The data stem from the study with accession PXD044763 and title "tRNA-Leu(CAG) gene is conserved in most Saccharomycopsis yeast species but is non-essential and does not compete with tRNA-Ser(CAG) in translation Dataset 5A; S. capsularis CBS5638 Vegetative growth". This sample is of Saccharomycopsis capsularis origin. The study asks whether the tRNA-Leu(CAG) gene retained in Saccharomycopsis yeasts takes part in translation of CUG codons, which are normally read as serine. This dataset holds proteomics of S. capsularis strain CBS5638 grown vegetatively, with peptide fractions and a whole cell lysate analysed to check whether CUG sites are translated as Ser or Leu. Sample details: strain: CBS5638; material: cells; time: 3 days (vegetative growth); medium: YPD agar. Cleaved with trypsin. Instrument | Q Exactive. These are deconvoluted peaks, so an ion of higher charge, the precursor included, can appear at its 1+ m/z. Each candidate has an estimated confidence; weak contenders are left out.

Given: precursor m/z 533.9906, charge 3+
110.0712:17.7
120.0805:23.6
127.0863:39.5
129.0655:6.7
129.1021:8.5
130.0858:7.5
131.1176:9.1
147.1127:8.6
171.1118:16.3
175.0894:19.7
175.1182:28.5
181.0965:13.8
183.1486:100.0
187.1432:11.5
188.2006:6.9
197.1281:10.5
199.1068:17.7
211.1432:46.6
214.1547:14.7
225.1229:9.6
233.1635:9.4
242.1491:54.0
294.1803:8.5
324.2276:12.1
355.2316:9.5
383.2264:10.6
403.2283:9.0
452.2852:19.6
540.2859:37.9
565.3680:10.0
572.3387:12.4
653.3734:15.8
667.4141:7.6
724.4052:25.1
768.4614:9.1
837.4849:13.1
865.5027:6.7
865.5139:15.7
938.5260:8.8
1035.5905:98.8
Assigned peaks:
m/z 110.0712: imm(H)
m/z 171.1118: int PT-CO
m/z 175.1182: y1
m/z 181.0965: int PT-H2O
m/z 183.1486: a2
m/z 199.1068: int PT
m/z 211.1432: b2
m/z 214.1547: int LQ-CO
m/z 242.1491: int LQ
m/z 324.2276: b3
m/z 355.2316: int ILQ
m/z 383.2264: int PTLA
m/z 403.2283: y3
m/z 452.2852: b4
m/z 540.2859: y4
m/z 565.3680: b5
m/z 653.3734: y5
m/z 724.4052: y6
m/z 837.4849: y7
m/z 1035.5905: y9
Sequences that fit:
- PILQIPTLAIHLDR - 0.99
Modified residues: none
Elemental formula: C74H126N20O19
Theoretical neutral mass: 1598.9508 Da
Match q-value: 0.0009
Protein match: aspartyl aminopeptidase (DASC09_029420, A0AAV5QM44)
Residues: 234-247
Order taken from the database: P1-I2, P6-T7, L12-D13